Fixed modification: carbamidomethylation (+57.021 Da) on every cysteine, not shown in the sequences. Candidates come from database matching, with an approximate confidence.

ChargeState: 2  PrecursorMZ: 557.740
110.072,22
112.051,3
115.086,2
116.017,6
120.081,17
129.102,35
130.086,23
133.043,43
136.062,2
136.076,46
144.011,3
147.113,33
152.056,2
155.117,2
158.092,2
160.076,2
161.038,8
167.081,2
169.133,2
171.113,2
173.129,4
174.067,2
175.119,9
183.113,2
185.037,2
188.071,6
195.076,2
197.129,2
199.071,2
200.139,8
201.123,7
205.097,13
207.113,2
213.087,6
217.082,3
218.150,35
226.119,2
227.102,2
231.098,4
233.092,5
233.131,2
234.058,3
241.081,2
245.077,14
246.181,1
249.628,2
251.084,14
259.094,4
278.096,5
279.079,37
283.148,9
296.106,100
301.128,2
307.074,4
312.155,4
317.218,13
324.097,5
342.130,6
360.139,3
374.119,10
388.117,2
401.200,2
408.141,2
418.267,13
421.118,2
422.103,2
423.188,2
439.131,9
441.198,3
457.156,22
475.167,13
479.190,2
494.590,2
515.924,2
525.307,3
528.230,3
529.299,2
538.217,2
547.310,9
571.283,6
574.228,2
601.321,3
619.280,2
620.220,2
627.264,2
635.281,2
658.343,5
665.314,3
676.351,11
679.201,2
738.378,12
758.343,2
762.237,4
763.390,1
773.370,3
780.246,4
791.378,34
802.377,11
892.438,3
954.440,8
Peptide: CYDEETVAK
Confidence: 99%
Competing matches: none
Mods: only the fixed ones
Elemental formula: C46H71N11O19S
Monoisotopic mass: 1113.4648 Da
Explained intensity: 63%
Neutral mass: 1113.465 Da
Residues the ladder does not order: none
Fragment ions:
* 129.102 = y1-H2O
* 130.086 = y1-NH3
* 133.043 = a1
* 136.076 = immonium Y
* 147.113 = y1
* 171.113 = internal VA
* 200.139 = y2-H2O
* 201.123 = y2-NH3
* 213.087 = internal ET-H2O
* 217.082 = internal DE-CO
* 218.150 = y2
* 231.098 = internal ET
* 241.081 = internal EE-H2O
* 245.077 = internal DE
* 259.094 = internal EE
* 296.106 = a2
* 317.218 = y3
* 324.097 = b2
* 342.130 = internal EET-H2O
* 360.139 = internal EET
* 374.119 = internal DEE
* 401.200 = internal ETVA
* 408.141 = internal YDE
* 418.267 = y4
* 421.118 = b3-H2O
* 439.131 = b3
* 475.167 = internal DEET
* 529.299 = y5-H2O
* 547.310 = y5
* 658.343 = y6-H2O
* 676.351 = y6
* 679.201 = b5-H2O
* 773.370 = y7-H2O
* 780.246 = b6-H2O
* 791.378 = y7
* 954.440 = y8

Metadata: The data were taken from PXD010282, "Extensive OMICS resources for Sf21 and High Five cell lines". The study's record names Spodoptera frugiperda and Trichoplusia ni. Recorded for this sample: strain: Sf21; material: cells; extract: tryptic peptides, high pH reversed-phase prefractionated; method: MaxQuant Andromeda peak list, HCD FTMS. Digestion enzyme: trypsin. Processing: isotope clusters collapsed and converted to charge 1; other peaks left as measured.